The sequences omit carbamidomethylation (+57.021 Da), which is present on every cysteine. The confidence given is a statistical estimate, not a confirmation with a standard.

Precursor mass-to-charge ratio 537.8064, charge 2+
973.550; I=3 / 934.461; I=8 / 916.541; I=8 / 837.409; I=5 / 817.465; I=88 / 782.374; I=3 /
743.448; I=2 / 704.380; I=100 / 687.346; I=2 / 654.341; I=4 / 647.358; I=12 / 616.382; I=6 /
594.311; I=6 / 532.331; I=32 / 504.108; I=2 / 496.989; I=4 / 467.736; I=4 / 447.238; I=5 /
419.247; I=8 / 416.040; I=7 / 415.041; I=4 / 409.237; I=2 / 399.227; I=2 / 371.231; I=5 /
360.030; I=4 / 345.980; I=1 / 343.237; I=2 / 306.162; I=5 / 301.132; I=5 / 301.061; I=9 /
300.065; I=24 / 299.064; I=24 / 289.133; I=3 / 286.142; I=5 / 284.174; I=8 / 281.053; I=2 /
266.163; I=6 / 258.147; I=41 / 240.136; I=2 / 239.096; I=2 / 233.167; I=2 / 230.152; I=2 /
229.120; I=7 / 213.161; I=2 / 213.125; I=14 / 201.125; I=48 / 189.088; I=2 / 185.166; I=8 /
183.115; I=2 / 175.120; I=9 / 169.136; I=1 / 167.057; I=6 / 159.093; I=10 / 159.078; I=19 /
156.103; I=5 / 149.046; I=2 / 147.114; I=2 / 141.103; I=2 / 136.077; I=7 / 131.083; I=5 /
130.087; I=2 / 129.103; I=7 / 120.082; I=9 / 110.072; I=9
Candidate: TGVLGDIIMR
Match probability: 99%
Mass error: +7.4 ppm | Share of listed intensity explained: 65% | Organism: Homo sapiens | Neutral mass: 1073.598 Da | Order not fixed by the main ion series: none
Ions assigned:
704.38 y6
817.47 y7
201.13 int. DI-CO
258.15 b3
532.33 y4
159.08 b2
647.36 y5
175.12 y1
419.25 y3
185.17 int. VL-CO
916.54 y8
229.12 int. DI
286.14 int. LGD
371.23 b4
131.08 a2
306.16 y2
973.55 y9
289.13 y2-NH3
343.24 a4
230.15 a3
213.16 int. VL
399.23 int. LGDI
409.24 y7++
240.14 b3-H2O

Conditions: organism=Homo sapiens. Proteolytic enzyme: trypsin. Fragmentation = HCD.